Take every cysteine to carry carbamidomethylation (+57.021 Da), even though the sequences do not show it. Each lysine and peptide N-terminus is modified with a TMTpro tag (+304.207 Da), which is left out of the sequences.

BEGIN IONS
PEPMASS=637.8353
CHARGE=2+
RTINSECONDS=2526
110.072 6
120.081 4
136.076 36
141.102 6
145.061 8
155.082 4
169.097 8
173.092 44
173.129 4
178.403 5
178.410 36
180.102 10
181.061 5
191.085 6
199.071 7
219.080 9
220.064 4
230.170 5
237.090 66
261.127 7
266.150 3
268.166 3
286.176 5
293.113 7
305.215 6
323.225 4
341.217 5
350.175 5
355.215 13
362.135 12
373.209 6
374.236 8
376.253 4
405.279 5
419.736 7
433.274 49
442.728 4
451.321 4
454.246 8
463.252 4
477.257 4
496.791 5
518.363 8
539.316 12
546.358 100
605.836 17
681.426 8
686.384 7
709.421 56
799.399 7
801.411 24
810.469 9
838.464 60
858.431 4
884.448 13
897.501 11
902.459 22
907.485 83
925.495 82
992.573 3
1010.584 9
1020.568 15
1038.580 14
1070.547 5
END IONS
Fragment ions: {"y2": 237.090, "y3": 350.175, "b1": 433.274, "b2": 546.358, "b3": 709.421, "b4": 838.464, "b5": 925.495, "b6": 1038.580, "y2-CH4SO": 173.092, "y2-H2O": 219.080, "y3-CH4SO": 286.176, "y4-CH4SO": 373.209, "b5-H2O": 907.485, "b6-H2O": 1020.568, "a1": 405.279, "a2": 518.363, "a3": 681.426, "a4": 810.469, "a5": 897.501, "a6": 1010.584, "precursor-CH4SO²⁺": 605.836, "internal LM[Oxidation]": 261.127, "internal YE": 293.113, "imm(Y)": 136.076, "cleaved tag": 305.215}
Best match: QLYESLM[Oxidation]A - firm
Elemental formula: C50[13C]7H92N10[15N]2O18S
Monoisotopic mass: 1273.6549 Da
Intensity explained: 70%
Bonds covered: 6 of 7
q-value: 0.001
Protein: Protein MIX23 (MIX23, Q4VC31)
Residues: 55-62
Protein's organism: Homo sapiens
Termini: one end was not made by the enzyme
Order not fixed by the main ion series: M7-A8

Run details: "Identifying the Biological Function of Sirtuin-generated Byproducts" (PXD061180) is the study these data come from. This sample is of Homo sapiens origin. Digestion: trypsin. Acquisition: HCD on Orbitrap Fusion Lumos.